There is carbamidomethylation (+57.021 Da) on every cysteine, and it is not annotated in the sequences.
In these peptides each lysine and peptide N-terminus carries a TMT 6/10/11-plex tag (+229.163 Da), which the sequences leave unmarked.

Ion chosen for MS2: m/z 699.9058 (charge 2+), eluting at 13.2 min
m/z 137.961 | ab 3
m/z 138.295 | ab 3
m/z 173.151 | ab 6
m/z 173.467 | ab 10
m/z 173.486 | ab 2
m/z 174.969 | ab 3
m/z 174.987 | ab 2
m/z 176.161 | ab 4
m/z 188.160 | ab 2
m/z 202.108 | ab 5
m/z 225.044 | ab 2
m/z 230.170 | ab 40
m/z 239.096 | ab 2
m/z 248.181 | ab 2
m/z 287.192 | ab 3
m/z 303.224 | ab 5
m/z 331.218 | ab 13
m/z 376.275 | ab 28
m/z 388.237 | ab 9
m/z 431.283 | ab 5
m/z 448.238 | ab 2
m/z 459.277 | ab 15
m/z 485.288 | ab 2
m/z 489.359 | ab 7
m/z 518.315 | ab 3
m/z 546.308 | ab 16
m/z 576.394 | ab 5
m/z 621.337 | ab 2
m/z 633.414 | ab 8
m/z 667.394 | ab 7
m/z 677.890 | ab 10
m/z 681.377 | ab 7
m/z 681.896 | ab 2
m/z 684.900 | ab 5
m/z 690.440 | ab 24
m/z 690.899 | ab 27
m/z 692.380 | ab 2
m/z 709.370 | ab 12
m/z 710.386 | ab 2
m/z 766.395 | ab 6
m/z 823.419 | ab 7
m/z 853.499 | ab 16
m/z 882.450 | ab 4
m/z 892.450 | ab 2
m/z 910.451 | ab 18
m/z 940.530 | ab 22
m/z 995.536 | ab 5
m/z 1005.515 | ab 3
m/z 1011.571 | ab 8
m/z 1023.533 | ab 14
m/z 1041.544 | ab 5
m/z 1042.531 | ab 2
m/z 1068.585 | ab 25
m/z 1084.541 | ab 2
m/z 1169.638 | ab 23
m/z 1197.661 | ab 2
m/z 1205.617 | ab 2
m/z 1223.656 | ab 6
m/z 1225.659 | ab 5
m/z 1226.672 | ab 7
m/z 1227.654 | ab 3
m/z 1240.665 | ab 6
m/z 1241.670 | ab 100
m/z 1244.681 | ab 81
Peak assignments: 376.275 (y1+); 489.359 (y2+); 576.394 (y3+); 633.414 (y4+); 690.440 (y5+); 853.499 (y6+); 940.530 (y7+); 1011.571 (y8+); 1068.585 (y9+); 331.218 (b1+); 388.237 (b2+); 459.277 (b3+); 546.308 (b4+); 709.370 (b5+); 766.395 (b6+); 823.419 (b7+); 910.451 (b8+); 1023.533 (b9+); 892.450 (b8-H2O+); 1005.515 (b9-H2O+); 303.224 (a1+); 431.283 (a3+); 518.315 (a4+); 681.377 (a5+); 882.450 (a8+); 995.536 (a9+); 690.899 (precursor-H2O++); 230.170 (cleaved tag)
Ranked matches: {"TGASYGGSIK": "confident, 99%"}
Modified residues: only the fixed ones | Cleavages seen: 9 of 9 | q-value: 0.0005 | Species: Chlamydomonas reinhardtii | Order not shown by the fragments: none

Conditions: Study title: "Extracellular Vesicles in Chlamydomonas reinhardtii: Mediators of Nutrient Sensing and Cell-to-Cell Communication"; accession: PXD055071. The sample under study is from Chlamydomonas reinhardtii. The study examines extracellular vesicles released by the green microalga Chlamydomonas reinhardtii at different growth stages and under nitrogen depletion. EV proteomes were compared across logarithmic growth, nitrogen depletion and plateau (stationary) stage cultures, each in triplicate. The sample: material: extracellular vesicles from culture medium. enzyme=trypsin. Instrument = Orbitrap Fusion; fragmentation = HCD.